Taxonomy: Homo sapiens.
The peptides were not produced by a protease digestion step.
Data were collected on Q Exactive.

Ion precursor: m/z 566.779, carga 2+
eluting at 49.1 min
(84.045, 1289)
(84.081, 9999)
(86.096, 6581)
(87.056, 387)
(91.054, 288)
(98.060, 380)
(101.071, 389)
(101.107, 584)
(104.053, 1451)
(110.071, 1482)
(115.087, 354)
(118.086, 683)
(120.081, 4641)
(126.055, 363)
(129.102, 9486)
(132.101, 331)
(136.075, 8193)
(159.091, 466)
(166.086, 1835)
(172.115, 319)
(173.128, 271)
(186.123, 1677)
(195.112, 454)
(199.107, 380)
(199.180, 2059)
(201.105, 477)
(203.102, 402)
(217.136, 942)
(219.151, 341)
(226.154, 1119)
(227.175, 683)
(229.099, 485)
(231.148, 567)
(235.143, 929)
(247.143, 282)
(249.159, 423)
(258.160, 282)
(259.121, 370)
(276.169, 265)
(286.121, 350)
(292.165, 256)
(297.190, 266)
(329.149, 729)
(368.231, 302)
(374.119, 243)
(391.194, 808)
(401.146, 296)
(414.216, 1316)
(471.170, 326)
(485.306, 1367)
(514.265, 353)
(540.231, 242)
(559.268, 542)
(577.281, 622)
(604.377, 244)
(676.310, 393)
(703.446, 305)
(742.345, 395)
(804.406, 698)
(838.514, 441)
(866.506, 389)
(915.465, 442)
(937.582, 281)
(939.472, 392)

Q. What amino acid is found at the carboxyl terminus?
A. Phenylalanine (F)

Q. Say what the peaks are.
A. 166.086 (y1), 329.149 (y2), 514.265 (y4), 276.169 (b2), 391.194 (b3), 676.310 (b6), 804.406 (b7), 258.160 (b2-H2O), 101.107 (a1), 286.121 (int. PMG), 401.146 (int. DPMG), 414.216 (int. PMGK), 577.281 (int. PMGKY), 84.081 (immonium K-NH3), 104.053 (immonium M), 120.081 (immonium F), 136.075 (immonium Y)

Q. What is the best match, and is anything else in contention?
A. KFDPMGKYF
Assignment confidence: firm, 99%

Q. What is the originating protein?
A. THO complex subunit 3 (THOC3, Q96J01), residues 231 to 239.

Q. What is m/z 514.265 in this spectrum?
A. m/z 514.265 is due to y4, that is, the last 4 residues (GKYF), charge 1+.

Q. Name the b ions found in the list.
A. b2, b3, b6 and b7.

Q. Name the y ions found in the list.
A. y1, y2 and y4.